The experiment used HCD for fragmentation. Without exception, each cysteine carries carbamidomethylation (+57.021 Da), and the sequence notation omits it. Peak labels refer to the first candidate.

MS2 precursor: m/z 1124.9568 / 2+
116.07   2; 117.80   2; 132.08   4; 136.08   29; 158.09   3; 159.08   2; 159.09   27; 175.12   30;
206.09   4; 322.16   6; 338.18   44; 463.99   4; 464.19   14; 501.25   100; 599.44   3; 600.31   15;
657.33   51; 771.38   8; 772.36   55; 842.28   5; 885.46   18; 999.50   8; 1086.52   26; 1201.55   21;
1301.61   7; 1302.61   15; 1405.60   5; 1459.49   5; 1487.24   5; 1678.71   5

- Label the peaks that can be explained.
  imm Y: 136.08
y1-NH3: 158.09
imm W: 159.09
y1: 175.12
a2: 322.16
y2: 338.18
WYN internal: 464.19
y3: 501.25
y4: 600.31
y5: 657.33
y6: 772.36
y7: 885.46
y8: 999.50
y9: 1086.52
y10: 1201.55
y11: 1302.61

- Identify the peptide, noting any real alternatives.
  YWYNCCTDSNLN(deam)GVYYR, probability 98%